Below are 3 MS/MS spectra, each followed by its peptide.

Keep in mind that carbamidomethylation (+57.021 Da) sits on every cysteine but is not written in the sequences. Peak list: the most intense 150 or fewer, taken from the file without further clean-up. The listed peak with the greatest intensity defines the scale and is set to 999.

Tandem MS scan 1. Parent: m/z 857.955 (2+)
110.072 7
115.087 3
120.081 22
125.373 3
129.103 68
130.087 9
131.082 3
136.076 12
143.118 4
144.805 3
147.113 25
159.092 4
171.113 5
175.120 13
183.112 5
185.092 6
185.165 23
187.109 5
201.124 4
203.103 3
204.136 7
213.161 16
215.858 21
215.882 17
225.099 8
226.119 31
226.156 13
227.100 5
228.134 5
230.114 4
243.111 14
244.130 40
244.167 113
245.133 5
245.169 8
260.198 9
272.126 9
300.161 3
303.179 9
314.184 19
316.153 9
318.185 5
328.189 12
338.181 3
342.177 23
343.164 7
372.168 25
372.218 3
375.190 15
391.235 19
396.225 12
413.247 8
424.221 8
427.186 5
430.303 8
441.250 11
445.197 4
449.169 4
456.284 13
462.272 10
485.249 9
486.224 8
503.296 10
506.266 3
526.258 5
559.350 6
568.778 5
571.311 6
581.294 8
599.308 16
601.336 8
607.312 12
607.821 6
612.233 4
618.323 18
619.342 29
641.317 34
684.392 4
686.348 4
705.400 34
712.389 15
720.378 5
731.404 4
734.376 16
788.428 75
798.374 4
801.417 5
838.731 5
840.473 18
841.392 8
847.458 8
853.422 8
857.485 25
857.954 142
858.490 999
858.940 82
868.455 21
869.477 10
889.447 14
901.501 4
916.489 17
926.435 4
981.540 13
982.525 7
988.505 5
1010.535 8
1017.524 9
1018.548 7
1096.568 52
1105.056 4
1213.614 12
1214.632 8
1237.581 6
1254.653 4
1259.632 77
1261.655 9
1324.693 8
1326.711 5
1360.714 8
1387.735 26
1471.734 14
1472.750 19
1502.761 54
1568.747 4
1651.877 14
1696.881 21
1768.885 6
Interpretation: LVDKYDLYGSVAFPK (confidence 99%)
Modified residues: none
Formula: C82H123N17O23
Explained intensity: 34%
Source protein: Sucrose-phosphate synthase (LOC100844859, I1HUL8)
Observed mass: 1713.895 Da
Residues whose order the peaks leave open: G9-V11
Annotation: [(120.081, "imm. F"), (129.103, "y_1-H2O"), (130.087, "y_1-NH3"), (136.076, "imm. Y"), (143.118, "int(VA-CO)"), (147.113, "y_1"), (171.113, "int(VA)"), (185.165, "a_2"), (187.109, "int(SV)"), (213.161, "b_2"), (226.156, "y_2-H2O"), (244.130, "int(DK)"), (244.167, "y_2"), (245.133, "int(DK) M+1"), (245.169, "y_2 M+1"), (318.185, "int(VAF)"), (328.189, "b_3"), (391.235, "y_3"), (456.284, "b_4"), (462.272, "y_4"), (506.266, "int(VDKY)"), (568.778, "b_10-H2O++"), (601.336, "b_5-H2O"), (618.323, "b_11-H2O++"), (619.342, "b_5"), (705.400, "y_7"), (734.376, "b_6"), (801.417, "y_14++"), (847.458, "b_7"), (857.954, "precursor++"), (868.455, "y_8"), (981.540, "y_9"), (982.525, "a_8"), (1010.535, "b_8"), (1096.568, "y_10"), (1259.632, "y_11"), (1324.693, "b_12"), (1387.735, "y_12"), (1471.734, "b_13"), (1472.750, "b_13 M+1"), (1502.761, "y_13")]

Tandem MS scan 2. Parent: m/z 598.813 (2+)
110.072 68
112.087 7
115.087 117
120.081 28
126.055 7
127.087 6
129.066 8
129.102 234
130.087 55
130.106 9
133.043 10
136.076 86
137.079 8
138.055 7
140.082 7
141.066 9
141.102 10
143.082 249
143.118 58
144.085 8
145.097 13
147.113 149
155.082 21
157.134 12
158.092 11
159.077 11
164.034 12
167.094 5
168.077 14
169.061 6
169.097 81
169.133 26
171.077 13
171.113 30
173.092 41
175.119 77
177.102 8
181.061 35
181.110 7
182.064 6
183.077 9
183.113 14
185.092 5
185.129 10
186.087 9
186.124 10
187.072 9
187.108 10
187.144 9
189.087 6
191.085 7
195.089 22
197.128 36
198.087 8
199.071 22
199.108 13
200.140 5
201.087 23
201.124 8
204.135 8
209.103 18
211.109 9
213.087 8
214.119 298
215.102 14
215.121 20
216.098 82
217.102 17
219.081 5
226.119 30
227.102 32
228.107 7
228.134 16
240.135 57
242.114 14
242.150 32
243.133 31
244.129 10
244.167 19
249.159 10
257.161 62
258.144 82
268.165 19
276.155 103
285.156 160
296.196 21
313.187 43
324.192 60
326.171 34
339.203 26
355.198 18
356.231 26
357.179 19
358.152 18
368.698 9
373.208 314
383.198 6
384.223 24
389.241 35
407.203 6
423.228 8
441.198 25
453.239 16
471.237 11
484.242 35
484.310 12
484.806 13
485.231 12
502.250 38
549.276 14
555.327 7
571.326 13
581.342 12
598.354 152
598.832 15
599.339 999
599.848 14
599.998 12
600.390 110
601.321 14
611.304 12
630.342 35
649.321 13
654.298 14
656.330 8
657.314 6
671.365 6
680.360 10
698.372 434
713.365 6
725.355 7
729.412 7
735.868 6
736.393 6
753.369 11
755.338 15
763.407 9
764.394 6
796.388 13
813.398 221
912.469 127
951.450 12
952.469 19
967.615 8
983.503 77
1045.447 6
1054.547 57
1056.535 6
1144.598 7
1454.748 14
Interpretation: AAAAVDPVEPEK (confidence 99%)
Modified residues: none
Formula: C52H85N13O19
Explained intensity: 53%
Source protein: hydroxyacylglutathione hydrolase (LOC100831277, I1H5U9)
Observed mass: 1195.611 Da
Residues whose order the peaks leave open: none
Annotation: [(115.087, "a_2"), (129.102, "y_1-H2O"), (130.087, "y_1-NH3"), (130.106, "y_1-H2O M+1"), (143.082, "b_2"), (143.118, "int(AV-CO)"), (144.085, "b_2 M+1"), (147.113, "y_1"), (169.133, "int(PV-CO)"), (171.113, "int(AV)"), (185.092, "int(DP-CO)"), (186.124, "a_3"), (187.108, "int(VD-CO)"), (197.128, "int(PV)"), (199.108, "int(EP-CO)"), (213.087, "int(DP)"), (214.119, "b_3"), (215.102, "int(VD)"), (215.121, "b_3 M+1"), (227.102, "int(EP)"), (228.107, "int(EP) M+1"), (242.150, "int(AAV)"), (257.161, "a_4"), (258.144, "y_2-H2O"), (276.155, "y_2"), (285.156, "b_4"), (313.187, "int(AAAV)"), (326.171, "int(PVE)"), (355.198, "y_3-H2O"), (356.231, "a_5"), (357.179, "int(AAVD)"), (373.208, "y_3"), (384.223, "b_5"), (407.203, "y_7++"), (441.198, "int(DPVE)"), (484.242, "y_4-H2O"), (502.250, "y_4"), (601.321, "y_5"), (680.360, "y_6-H2O"), (698.372, "y_6"), (813.398, "y_7"), (912.469, "y_8"), (983.503, "y_9"), (1054.547, "y_10")]

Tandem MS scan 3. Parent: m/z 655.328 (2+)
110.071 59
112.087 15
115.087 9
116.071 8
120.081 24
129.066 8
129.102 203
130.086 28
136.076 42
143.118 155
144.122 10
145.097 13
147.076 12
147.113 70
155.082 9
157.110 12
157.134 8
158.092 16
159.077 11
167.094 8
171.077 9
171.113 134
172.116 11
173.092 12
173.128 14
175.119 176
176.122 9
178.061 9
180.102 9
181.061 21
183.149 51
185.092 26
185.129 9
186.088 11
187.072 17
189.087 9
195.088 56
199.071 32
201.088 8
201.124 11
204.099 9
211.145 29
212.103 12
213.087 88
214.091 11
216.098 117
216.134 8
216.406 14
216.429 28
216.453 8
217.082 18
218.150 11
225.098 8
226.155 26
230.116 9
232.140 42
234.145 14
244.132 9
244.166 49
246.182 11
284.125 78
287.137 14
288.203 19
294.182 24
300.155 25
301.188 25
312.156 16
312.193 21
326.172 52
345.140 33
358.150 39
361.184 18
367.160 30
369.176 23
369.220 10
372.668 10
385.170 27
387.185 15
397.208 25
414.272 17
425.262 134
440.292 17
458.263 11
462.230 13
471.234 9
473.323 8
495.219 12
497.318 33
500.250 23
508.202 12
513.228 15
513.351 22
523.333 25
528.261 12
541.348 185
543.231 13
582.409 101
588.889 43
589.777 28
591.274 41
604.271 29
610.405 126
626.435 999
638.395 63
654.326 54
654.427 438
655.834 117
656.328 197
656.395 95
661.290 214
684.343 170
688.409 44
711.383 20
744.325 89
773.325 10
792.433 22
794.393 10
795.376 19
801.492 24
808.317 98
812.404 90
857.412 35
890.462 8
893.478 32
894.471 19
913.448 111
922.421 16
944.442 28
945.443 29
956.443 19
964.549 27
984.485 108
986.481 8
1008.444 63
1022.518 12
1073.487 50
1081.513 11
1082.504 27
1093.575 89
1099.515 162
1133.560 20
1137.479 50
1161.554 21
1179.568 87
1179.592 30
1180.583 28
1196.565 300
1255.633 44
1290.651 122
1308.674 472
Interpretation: LPDATQGSDHLR (confidence 99%)
Modified residues: none
Formula: C54H88N18O20
Explained intensity: 21%
Source protein: L-ascorbate peroxidase (LOC100838967, I1GQU0)
Observed mass: 1308.641 Da
Residues whose order the peaks leave open: G7-D9
Annotation: [(110.071, "imm. H"), (112.087, "imm. R-NH3"), (157.110, "y_1-H2O"), (158.092, "y_1-NH3"), (175.119, "y_1"), (176.122, "y_1 M+1"), (183.149, "a_2"), (211.145, "b_2"), (284.125, "int(PDA)"), (287.137, "int(TQG)"), (288.203, "y_2"), (326.172, "b_3"), (385.170, "int(PDAT)"), (397.208, "b_4"), (425.262, "y_3"), (513.228, "int(PDATQ)"), (589.777, "y_11-H2O++"), (684.343, "y_6"), (794.393, "y_7-H2O"), (795.376, "y_7-NH3"), (812.404, "y_7"), (913.448, "y_8"), (984.485, "y_9"), (1099.515, "y_10"), (1196.565, "y_11")]

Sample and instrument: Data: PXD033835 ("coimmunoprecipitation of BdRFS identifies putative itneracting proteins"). The sample comes from Brachypodium distachyon. Proteolytic enzyme: trypsin. Data were collected on Q Exactive HF. Charge deconvolution was applied to those fragments whose charge was readable.